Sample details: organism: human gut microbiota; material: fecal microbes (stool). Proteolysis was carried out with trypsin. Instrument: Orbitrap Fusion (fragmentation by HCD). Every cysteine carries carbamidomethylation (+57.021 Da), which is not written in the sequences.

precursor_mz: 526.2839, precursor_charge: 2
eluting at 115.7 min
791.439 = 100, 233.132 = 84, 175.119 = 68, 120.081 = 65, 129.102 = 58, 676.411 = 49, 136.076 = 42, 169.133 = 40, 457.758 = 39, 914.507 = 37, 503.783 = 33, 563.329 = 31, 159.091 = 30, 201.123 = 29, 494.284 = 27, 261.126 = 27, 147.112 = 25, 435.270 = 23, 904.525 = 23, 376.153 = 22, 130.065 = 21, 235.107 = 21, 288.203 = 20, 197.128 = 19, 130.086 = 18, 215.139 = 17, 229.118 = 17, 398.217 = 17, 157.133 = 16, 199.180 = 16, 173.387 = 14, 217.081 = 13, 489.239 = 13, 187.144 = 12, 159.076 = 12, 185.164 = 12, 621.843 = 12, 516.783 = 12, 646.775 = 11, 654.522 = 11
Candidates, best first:
- M(ox)LDIQFIR [99%]
Elemental formula: C47H78N12O13S
Error: +0.0 ppm
Matched intensity: 53%
Cleavages seen: 7 of 7
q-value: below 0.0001
Order not shown by the fragments: none
Peak annotations: {"120.08": "F immonium", "175.12": "y1", "197.13": "b2-CH4SO", "201.12": "LD-CO internal", "229.12": "LD internal", "233.13": "a2", "261.13": "b2", "288.20": "y2", "376.15": "b3", "435.27": "y3", "489.24": "b4", "494.28": "precursor-CH4SO++", "563.33": "y4", "676.41": "y5", "791.44": "y6", "904.53": "y7"}